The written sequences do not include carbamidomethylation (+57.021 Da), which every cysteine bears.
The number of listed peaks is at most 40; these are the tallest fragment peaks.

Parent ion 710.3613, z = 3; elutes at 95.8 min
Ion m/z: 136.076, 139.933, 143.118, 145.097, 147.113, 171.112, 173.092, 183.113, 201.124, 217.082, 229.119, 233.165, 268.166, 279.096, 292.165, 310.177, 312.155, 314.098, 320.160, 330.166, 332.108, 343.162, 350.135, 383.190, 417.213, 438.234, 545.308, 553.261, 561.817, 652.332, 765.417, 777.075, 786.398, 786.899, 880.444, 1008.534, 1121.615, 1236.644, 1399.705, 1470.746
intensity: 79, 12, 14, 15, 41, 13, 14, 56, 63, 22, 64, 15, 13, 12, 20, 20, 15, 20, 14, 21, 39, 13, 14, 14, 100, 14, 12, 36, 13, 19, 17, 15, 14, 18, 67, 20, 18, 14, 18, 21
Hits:
1. LDTDLTAYDLKDLVDQYK	0.99
Modifications: none; Explained intensity: 72%; Bond coverage: 15 of 17; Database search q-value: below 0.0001; Species: Cajanus cajan; Neutral mass: 2128.062 Da
Peak identities:
136.076: imm Y
145.097: internal TA-28
147.113: y1
173.092: internal TA
201.124: a2
217.082: internal DT
229.119: b2
279.096: internal YD
292.165: y2-18
310.177: y2
312.155: b3-18
314.098: internal DTD-18
330.166: b3
332.108: internal DTD
343.162: internal VDQ
350.135: internal AYD
438.234: y3
553.261: y4
652.332: y5
765.417: y6
786.398: y13^2
786.899: y13^2+i
880.444: y7
1008.534: y8
1121.615: y9
1236.644: y10
1399.705: y11
1470.746: y12

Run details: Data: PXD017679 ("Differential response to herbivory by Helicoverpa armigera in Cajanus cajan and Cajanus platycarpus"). This sample is of Cajanus cajan origin. Sample details: material: leaf. Proteins were proteolysed with trypsin. Instrument | Q Exactive HF.